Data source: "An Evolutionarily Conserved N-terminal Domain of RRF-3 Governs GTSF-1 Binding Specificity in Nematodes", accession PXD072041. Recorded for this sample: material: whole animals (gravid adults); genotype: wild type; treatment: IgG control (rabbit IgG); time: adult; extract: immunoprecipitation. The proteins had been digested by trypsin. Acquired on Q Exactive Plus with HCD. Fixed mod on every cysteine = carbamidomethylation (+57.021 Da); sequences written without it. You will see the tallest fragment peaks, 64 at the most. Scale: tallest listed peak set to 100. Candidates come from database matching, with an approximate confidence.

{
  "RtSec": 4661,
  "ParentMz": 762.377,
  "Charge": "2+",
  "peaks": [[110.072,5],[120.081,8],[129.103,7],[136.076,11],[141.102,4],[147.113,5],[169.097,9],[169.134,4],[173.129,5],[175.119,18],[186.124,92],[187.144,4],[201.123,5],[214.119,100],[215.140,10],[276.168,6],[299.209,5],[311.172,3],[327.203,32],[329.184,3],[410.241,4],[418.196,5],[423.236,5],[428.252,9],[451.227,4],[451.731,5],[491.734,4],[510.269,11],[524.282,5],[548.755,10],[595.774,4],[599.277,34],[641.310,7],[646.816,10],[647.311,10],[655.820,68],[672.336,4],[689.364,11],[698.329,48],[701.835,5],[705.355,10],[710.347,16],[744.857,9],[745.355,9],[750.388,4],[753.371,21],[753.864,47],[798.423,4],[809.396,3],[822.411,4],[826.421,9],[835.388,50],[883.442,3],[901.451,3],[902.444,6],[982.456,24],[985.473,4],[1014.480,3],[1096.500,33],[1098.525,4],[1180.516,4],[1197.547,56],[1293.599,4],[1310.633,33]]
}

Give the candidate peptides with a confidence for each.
{"NVLTNFHGMSFTR": "99%"}

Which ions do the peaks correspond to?
110.07 is imm H, 120.08 is imm F, 175.12 is y1, 186.12 is a2, 187.14 is LT-28 internal, 214.12 is b2, 215.14 is LT internal, 276.17 is y2, 299.21 is a3, 311.17 is LTN-18 internal, 327.20 is b3, 329.18 is LTN internal, 410.24 is b4-18, 418.20 is y7^2, 423.24 is y3, 428.25 is b4, 491.73 is y8^2, 510.27 is y4, 524.28 is b5-18, 548.76 is y9^2, 599.28 is y10^2, 641.31 is y5, 646.82 is y11-18^2, 647.31 is y11-17^2, 655.82 is y11^2, 672.34 is b6-17, 689.36 is b6, 698.33 is y6, 705.36 is y12^2, 753.37 is parent-18^2, 753.86 is parent-17^2, 798.42 is a7, 809.40 is b7-17, 826.42 is b7, 835.39 is y7, 883.44 is b8, 982.46 is y8, 1014.48 is b9, 1096.50 is y9, 1180.52 is y10-17, 1197.55 is y10, 1293.60 is y11-17, 1310.63 is y11

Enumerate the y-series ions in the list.
y1, y2, y3, y4, y5, y6, y7, y8, y9, y10, y11 and y12.

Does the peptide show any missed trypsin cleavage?
None.

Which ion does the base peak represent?
m/z 214.119: b2, the first 2 residues (NV), charge 1+.

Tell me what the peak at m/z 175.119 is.
Peak m/z 175.119 -> y1: the last residue (R), charge 1+.